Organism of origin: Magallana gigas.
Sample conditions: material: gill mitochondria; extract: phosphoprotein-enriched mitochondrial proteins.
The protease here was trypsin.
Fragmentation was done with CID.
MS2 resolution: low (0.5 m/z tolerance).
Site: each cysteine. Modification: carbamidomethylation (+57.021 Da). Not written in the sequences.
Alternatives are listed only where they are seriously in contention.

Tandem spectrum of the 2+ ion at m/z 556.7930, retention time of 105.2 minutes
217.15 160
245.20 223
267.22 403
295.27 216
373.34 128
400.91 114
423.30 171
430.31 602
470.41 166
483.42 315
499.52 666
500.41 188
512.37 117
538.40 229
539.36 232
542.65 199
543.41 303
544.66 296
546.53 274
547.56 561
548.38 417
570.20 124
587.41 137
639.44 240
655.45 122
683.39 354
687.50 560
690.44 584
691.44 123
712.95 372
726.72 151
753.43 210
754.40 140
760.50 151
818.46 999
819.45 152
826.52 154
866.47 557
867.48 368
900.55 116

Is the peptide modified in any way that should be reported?
No, there is none to report.

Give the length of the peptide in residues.
Number of residues: 9.

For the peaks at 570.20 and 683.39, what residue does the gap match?
A gap of 113.19 fits leucine or isoleucine (L/I), residue mass 113.08.

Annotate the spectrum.
ion	m/z
y3 +PEK	373.34
y4 +G	430.31
y5 +L	543.41
y6 +F	690.44
y7 +Q	818.46
y8++ +F	483.42
b2 +FF	295.27
b3 +Q	423.30
b4 +F	570.20
b5 +L	683.39
y7-H2O++	400.91
a2	267.22
a5	655.45
precursor-H2O++	547.56
y6 M+1	691.44

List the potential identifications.
FFQFLGPEK (0.99)

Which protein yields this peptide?
Cilia- and flagella-associated protein 52 (CGI_10026256, K1RDT2), residues 237 to 245.

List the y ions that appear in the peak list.
y3, y4, y5, y6, y7 and y8.

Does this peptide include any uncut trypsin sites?
Missed sites: 0.